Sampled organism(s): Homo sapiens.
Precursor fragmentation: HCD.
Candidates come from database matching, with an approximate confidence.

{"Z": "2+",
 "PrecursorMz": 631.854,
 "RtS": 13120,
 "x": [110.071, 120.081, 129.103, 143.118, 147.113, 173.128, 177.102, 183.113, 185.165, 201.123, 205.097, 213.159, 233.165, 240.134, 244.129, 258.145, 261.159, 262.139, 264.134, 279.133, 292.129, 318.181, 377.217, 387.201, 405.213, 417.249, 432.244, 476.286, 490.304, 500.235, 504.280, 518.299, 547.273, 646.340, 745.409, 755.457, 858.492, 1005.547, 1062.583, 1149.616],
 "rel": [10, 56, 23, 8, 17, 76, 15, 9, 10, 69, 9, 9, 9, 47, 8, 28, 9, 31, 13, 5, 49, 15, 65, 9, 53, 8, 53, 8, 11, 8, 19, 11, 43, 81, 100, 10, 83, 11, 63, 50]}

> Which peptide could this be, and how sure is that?
ISGFLVVDGIDK
Match confidence: 0.99
Competing matches: none close

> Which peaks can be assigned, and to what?
y1 (147.113), y2 (262.139), y4 (432.244), y5 (547.273), y6 (646.340), y7 (745.409), y8 (858.492), y10 (1062.583), y11 (1149.616), b2 (201.123), b3 (258.145), b4 (405.213), b5 (518.299), y1-18 (129.103), y2-18 (244.129), b2-18 (183.113), b3-18 (240.134), b4-18 (387.201), a2 (173.128), a4 (377.217), a5 (490.304), int. GF-28 (177.102), int. LV-28 (185.165), int. GF (205.097), int. LV (213.159), int. FL-28 (233.165), int. FL (261.159), int. SGF (292.129), int. GFL (318.181), int. GFLV (417.249), imm(F) (120.081)